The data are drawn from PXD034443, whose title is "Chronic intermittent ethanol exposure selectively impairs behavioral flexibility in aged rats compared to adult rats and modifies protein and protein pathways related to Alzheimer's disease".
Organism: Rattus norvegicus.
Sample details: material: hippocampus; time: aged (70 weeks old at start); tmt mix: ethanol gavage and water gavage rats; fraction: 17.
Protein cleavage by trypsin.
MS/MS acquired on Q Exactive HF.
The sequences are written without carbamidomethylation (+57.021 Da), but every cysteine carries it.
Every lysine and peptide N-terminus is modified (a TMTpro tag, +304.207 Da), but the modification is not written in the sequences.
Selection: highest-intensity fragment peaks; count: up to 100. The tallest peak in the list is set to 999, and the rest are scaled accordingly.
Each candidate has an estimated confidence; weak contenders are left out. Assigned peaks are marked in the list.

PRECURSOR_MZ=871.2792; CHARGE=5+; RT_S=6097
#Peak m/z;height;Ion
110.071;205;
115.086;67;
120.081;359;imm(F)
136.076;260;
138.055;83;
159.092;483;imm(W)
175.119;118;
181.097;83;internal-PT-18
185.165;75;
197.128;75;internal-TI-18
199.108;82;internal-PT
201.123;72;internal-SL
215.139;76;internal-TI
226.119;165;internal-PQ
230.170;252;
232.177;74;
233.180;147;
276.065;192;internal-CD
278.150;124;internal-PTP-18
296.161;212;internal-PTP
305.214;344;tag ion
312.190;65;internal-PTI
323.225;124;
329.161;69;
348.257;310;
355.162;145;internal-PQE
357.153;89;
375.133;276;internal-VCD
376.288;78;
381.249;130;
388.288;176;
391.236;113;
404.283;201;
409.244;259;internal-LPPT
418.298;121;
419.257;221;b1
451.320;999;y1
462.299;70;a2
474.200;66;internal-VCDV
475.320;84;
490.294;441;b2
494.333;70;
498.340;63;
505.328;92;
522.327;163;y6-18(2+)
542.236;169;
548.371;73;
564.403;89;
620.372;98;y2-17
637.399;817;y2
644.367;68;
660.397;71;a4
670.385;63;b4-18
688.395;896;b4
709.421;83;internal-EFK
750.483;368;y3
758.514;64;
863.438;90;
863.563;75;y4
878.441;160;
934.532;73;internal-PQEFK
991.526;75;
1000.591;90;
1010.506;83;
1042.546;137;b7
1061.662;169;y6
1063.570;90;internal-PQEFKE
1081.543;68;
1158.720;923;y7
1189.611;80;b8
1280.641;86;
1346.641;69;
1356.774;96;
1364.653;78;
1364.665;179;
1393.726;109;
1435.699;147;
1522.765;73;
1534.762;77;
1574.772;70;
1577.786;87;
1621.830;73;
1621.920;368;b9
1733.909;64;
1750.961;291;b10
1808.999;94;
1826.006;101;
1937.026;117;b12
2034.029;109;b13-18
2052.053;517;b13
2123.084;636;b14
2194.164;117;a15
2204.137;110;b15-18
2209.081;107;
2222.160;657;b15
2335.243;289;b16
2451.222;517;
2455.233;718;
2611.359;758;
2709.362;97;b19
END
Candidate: NAPTPQEFKEGEDAVIVCDVVSSLPPTIIWK
Reliability: 99%
PTMs: only the fixed ones; Theoretical neutral mass: 4351.3595 Da; Precursor error: +0.0 ppm; Matched intensity: 62%; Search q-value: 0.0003; From protein: Neural cell adhesion molecule 1 (Ncam1, P13596)